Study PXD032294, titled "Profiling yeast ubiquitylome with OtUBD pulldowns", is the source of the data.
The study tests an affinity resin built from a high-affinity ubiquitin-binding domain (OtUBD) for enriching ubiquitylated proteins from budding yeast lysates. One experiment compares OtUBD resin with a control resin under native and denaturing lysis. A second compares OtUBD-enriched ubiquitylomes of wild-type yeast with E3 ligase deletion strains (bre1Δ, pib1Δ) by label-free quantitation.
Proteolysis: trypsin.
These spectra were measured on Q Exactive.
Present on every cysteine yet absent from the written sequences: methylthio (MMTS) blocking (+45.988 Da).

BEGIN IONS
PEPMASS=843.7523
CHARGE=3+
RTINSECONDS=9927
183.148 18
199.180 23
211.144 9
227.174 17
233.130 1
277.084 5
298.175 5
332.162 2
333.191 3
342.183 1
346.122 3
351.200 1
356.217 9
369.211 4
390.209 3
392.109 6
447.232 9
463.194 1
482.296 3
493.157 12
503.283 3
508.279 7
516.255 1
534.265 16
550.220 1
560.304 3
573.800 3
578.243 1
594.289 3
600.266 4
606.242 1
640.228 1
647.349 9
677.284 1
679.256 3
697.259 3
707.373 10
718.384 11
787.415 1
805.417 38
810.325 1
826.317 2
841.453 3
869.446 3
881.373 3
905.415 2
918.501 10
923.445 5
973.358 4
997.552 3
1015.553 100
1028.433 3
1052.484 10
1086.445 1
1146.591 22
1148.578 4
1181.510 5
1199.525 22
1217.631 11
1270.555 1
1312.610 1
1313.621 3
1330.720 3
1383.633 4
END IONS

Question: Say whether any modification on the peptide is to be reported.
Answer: Yes. To report: oxidation on M10.

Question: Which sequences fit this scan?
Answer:
* LIEFGFTDEM(ox)IAMPISALSGGWK	0.99

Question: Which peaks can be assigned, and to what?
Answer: internal PI-CO at 183.15; a2 at 199.18; internal PI at 211.14; b2 at 227.17; internal EM(ox) at 277.08; internal PIS at 298.18; internal M(ox)IA at 332.16; y2 at 333.19; internal MPI at 342.18; internal TDE at 346.12; b3 at 356.22; internal PISA at 369.21; y3 at 390.21; internal DEM(ox) at 392.11; y4 at 447.23; internal PISAL at 482.30; internal TDEM(ox) at 493.16; b4 at 503.28; y10++ at 508.28; y5-H2O at 516.26; y5 at 534.27; b5 at 560.30; y11++ at 573.80; y6 at 647.35; b6 at 707.37; y7 at 718.38; y8 at 805.42; y9 at 918.50; b8 at 923.45; y10-H2O at 997.55; y10 at 1015.55; b9 at 1052.48; y11 at 1146.59; b10-H2O at 1181.51; b10 at 1199.53; y12 at 1217.63; b11 at 1312.61; y13 at 1330.72; b12 at 1383.63